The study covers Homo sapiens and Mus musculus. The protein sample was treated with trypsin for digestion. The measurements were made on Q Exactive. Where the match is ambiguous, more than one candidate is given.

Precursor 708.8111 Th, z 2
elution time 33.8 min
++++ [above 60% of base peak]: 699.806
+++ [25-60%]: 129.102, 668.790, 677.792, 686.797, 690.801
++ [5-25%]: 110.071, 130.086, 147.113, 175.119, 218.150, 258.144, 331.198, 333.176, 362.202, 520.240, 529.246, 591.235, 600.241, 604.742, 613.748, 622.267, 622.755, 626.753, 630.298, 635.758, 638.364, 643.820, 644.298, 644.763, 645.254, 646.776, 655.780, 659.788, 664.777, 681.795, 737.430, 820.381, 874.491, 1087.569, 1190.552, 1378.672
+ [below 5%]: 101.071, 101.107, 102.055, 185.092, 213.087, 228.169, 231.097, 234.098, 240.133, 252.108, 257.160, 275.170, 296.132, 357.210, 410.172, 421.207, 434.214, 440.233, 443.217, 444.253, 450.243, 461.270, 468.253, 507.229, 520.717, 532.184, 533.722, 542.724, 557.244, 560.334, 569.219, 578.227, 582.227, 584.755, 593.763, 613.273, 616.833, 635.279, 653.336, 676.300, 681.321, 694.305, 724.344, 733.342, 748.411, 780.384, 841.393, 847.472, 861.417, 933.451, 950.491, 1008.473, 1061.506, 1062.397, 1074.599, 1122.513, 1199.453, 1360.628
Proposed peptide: ETEGDVTSVKDAK, carrying a calcium ion in place of two protons (+37.947 Da) at an undetermined site, strong
Observed mass: 1415.608 Da
Assigned peaks: 101.107 = imm(K); 102.055 = a(1); 129.102 = y(1)-18; 130.086 = y(1)-17; 147.113 = y(1); 213.087 = b(2)-18; 218.150 = y(2); 231.097 = b(2); 333.176 = y(3); 444.253 = y(4)-17; 461.270 = y(4); 520.240 = y(10)-18^2; 529.246 = y(10)^2; 533.722 = b(10)-18^2; 542.724 = b(10)^2; 560.334 = y(5); 584.755 = y(11)-18^2; 591.235 = b(11)-18^2; 593.763 = y(11)^2; 600.241 = b(11)^2; 626.753 = b(12)-18^2; 635.279 = y(12)-18^2; 635.758 = b(12)^2; 644.298 = y(12)^2; 699.806 = precursor-18^2; 748.411 = y(7); 847.472 = y(8); 1199.453 = b(11)